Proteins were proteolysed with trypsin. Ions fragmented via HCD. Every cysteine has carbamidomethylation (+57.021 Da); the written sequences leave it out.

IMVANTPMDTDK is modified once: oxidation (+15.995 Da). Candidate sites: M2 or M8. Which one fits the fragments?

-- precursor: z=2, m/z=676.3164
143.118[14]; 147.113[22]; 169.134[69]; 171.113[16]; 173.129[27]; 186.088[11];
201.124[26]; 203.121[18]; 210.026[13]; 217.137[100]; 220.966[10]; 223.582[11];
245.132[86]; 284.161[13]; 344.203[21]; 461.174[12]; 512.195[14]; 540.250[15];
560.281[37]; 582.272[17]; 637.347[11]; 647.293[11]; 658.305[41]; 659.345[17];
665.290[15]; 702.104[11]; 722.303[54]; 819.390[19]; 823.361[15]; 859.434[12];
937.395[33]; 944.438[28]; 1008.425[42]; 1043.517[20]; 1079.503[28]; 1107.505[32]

Checked against b(2) at 245.132, y(6) at 722.303 and y(9) at 1008.425: M8 fits, no fit for M2. The site is M8, that is, IMVANTPM[Oxidation]DTDK.

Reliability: 0.99
Explained peaks:
ion	m/z
a(2)	217.137
b(2)	245.132
y(6)	722.303
y(9)	1008.425
y(6)-CH4SO	658.305
y(8)	937.395
y(10)	1107.505
y(9)-CH4SO	944.438
y(1)	147.113
b(3)	344.203
int VA	171.113
y(7)	823.361
int VA-CO	143.118
int TPM[Oxidation]D	461.174
int AN	186.088